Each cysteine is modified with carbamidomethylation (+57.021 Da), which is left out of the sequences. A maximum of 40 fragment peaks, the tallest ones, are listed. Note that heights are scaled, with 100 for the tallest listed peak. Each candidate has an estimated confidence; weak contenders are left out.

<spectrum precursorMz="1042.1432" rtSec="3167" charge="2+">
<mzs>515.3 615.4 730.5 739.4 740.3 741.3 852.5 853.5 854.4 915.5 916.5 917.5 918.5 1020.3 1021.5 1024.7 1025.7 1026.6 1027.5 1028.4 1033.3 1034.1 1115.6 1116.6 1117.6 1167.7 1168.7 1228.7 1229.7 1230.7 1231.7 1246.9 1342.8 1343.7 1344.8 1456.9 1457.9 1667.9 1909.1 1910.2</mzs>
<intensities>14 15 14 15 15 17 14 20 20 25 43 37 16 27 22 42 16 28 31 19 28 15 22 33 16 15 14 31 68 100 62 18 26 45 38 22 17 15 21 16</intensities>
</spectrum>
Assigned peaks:
1033.3,precursor-H2O++
1229.7,y(12)-NH3
1246.9,y(12)
1342.8,y(13)-NH3
1909.1,b(18)
1910.2,b(18) isotope
Proposed sequence: RLVELLLHTSPGVLVPALR [low]
Observed mass: 2082.272 Da

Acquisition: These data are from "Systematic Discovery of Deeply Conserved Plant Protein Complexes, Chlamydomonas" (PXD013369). The sample was prepared from Chlamydomonas reinhardtii. Sample conditions: run type: fraction series; material: whole cells; fraction: 50. The enzyme used for digestion was trypsin. MS2 fragmentation method: CID. The fragment scans are low resolution (about ±0.5 m/z).